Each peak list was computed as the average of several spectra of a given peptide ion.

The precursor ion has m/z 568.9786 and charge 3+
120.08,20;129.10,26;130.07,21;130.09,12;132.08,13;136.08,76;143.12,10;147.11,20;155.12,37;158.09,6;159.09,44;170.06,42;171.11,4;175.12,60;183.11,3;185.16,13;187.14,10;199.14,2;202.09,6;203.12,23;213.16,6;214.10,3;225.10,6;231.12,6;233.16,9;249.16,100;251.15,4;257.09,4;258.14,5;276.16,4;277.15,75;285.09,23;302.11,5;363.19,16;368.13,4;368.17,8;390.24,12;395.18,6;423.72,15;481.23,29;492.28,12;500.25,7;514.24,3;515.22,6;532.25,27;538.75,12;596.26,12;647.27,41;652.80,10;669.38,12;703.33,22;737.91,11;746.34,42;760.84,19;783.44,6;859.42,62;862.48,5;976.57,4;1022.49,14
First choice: VMHGDRIIAVIHSEK
Posterior probability: 0.90
Modifications: none; Elemental formula: C74H125N23O21S; Theoretical neutral mass: 1703.9141 Da; Bond coverage: 7 of 14; Protein match: Exoribonuclease 2 (rnb, P30850); Organism: Escherichia coli; Residues the ladder does not order: V1-M2, G4-I8, A9-I11
Explained peaks: 147.11 -> y1; 276.16 -> y2; 363.19 -> y3; 500.25 -> y4; 783.44 -> y7; 669.38 -> y12(2+); 737.91 -> y13(2+); 492.28 -> y13(3+); 231.12 -> b2; 368.17 -> b3; 129.10 -> y1-18; 130.09 -> y1-17; 258.14 -> y2-18; 203.12 -> a2

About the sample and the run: organism=Escherichia coli. Precursor fragmentation: HCD.